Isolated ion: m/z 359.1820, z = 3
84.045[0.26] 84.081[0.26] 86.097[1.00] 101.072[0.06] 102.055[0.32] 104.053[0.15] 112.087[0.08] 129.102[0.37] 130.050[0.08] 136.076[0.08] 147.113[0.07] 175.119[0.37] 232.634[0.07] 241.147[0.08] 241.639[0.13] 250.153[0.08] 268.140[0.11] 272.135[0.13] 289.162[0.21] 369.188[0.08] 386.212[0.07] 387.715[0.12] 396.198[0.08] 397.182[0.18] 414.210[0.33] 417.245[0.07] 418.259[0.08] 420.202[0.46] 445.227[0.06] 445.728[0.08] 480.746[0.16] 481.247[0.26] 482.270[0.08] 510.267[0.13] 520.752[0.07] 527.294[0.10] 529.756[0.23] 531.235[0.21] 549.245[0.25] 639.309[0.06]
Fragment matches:
- immonium E-18, 84.045
- immonium L/I, 86.097
- a(1), 101.072
- immonium E, 102.055
- immonium M, 104.053
- immonium R-17, 112.087
- y(1), 175.119
- b(2)-17, 268.140
- y(2)-17, 272.135
- y(2), 289.162
- a(3), 386.212
- b(3)-18, 396.198
- b(3)-17, 397.182
- b(3), 414.210
- y(3), 420.202
- b(4)-17, 510.267
- b(4), 527.294
- y(4)-18, 531.235
- y(4), 549.245
- b(5)-17, 639.309
Best candidate: QREIEMNR [0.99]
Elemental formula: C42H74N16O15S
Calculated monoisotopic mass: 1074.5240 Da
Mass error: +0.1 ppm
Matched intensity: 64%
Backbone bonds with an ion: 5 of 7
From protein: Unconventional myosin-VI (MYO6, Q9UM54)
Position in protein: 1168-1175
Neutral mass: 1074.524 Da
Stretches of unproven order: Q1-E3

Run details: Organisms in this study: Homo sapiens and Mus musculus. Enzyme used for proteolysis: trypsin. Acquisition was done on Q Exactive.